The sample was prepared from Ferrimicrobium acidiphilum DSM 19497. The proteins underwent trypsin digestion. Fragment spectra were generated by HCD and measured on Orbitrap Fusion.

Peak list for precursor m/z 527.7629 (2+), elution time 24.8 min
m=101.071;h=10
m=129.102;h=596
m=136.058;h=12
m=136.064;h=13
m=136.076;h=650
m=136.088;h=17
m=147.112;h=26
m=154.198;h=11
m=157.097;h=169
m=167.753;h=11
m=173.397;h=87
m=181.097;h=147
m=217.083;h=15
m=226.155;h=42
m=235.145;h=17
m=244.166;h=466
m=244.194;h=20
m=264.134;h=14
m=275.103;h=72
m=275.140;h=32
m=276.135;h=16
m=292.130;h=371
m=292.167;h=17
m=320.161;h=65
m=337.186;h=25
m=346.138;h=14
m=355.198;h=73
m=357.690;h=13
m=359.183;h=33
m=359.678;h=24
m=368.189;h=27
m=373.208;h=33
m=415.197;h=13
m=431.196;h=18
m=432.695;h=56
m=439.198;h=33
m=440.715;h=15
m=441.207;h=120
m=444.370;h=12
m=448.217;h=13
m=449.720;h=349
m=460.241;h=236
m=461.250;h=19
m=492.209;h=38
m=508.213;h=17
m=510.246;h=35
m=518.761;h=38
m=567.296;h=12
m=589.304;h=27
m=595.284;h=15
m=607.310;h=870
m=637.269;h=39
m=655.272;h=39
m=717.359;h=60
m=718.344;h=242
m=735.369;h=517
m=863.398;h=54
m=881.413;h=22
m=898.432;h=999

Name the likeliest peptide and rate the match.
GVYQFSQ(deam)PK
Probability correct: 0.99
Not ruled out: nothing close

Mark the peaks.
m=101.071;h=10 immonium Q
m=129.102;h=596 a2
m=136.058;h=12 unknown
m=136.064;h=13 unknown
m=136.076;h=650 immonium Y
m=136.088;h=17 unknown
m=147.112;h=26 y1
m=154.198;h=11 unknown
m=157.097;h=169 b2
m=167.753;h=11 unknown
m=173.397;h=87 unknown
m=181.097;h=147 unknown
m=217.083;h=15 SQ(deam) internal
m=226.155;h=42 y2-H2O
m=235.145;h=17 unknown
m=244.166;h=466 y2
m=244.194;h=20 unknown
m=264.134;h=14 YQ-CO internal
m=275.103;h=72 unknown
m=275.140;h=32 unknown
m=276.135;h=16 QF internal
m=292.130;h=371 YQ internal
m=292.167;h=17 a3
m=320.161;h=65 b3
m=337.186;h=25 unknown
m=346.138;h=14 unknown
m=355.198;h=73 y3-H2O
m=357.690;h=13 unknown
m=359.183;h=33 y6-H2O^2+
m=359.678;h=24 y6-NH3^2+
m=368.189;h=27 y6^2+
m=373.208;h=33 y3
m=415.197;h=13 unknown
m=431.196;h=18 b4-NH3
m=432.695;h=56 unknown
m=439.198;h=33 YQF internal
m=440.715;h=15 y7-H2O^2+
m=441.207;h=120 y7-NH3^2+
m=444.370;h=12 unknown
m=448.217;h=13 b4
m=449.720;h=349 y7^2+
m=460.241;h=236 y4
m=461.250;h=19 unknown
m=492.209;h=38 QFSQ(deam) internal
m=508.213;h=17 unknown
m=510.246;h=35 unknown
m=518.761;h=38 parent-H2O^2+
m=567.296;h=12 a5
m=589.304;h=27 y5-H2O
m=595.284;h=15 b5
m=607.310;h=870 y5
m=637.269;h=39 unknown
m=655.272;h=39 unknown
m=717.359;h=60 y6-H2O
m=718.344;h=242 y6-NH3
m=735.369;h=517 y6
m=863.398;h=54 unknown
m=881.413;h=22 y7-NH3
m=898.432;h=999 y7

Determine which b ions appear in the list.
b2, b3, b4 and b5.

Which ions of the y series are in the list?
y1, y2, y3, y4, y5, y6 and y7.

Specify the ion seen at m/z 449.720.
At m/z 449.720 the ion is y7^2+, which denotes the last 7 residues (YQFSQPK), charge 2+.

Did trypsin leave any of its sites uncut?
The peptide contains none.